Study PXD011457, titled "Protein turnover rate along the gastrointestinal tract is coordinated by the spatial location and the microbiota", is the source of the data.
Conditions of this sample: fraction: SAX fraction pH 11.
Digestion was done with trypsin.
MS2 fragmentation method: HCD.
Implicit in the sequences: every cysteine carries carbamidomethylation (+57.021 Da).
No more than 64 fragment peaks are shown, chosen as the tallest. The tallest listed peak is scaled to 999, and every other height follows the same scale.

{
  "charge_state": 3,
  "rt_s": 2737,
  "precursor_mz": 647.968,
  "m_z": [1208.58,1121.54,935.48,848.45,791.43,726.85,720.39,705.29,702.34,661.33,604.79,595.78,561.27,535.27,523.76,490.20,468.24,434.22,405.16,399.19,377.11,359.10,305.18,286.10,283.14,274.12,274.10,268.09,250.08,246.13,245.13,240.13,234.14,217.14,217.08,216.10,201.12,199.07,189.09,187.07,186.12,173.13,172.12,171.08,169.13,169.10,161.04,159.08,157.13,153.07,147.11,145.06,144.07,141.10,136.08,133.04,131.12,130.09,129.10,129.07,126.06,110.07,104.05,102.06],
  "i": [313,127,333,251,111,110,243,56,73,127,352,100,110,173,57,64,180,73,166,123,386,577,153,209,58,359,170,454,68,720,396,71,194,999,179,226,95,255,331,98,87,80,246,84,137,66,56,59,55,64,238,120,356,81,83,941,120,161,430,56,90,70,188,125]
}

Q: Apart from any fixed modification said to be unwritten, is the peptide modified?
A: Nope.

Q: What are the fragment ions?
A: 147.11 -> y1; 234.14 -> y2; 305.18 -> y3; 434.22 -> y4; 535.27 -> y5; 720.39 -> y7; 791.43 -> y8; 848.45 -> y9; 935.48 -> y10; 468.24 -> y10++; 1121.54 -> y12; 561.27 -> y12++; 1208.58 -> y13; 604.79 -> y13++; 661.33 -> y14++; 726.85 -> y15++; 217.08 -> b2; 377.11 -> b3; 490.20 -> b4; 129.10 -> y1-H2O; 130.09 -> y1-NH3; 523.76 -> y11-H2O++; 595.78 -> y13-H2O++; 199.07 -> b2-H2O; 359.10 -> b3-H2O; 189.09 -> a2; 129.07 -> GA internal; 145.06 -> SG internal; 159.08 -> AS internal; 173.13 -> IS-CO internal; 186.12 -> GK internal; 187.07 -> GE internal; 201.12 -> IS internal; 216.10 -> SGA internal; 217.14 -> IM-CO internal; 245.13 -> IM internal; 246.13 -> CI-CO internal; 274.10 -> SGE internal; 274.12 -> CI internal; 405.16 -> CIM internal; 102.06 -> E immonium; 104.05 -> M immonium; 133.04 -> C(cam) immonium

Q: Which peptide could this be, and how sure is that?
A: DTCIMISGESGAGKTEASK
Certainty: very high, 99%

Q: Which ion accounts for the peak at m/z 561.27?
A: m/z 561.27 is y12++: the last 12 residues (GESGAGKTEASK), charge 2+.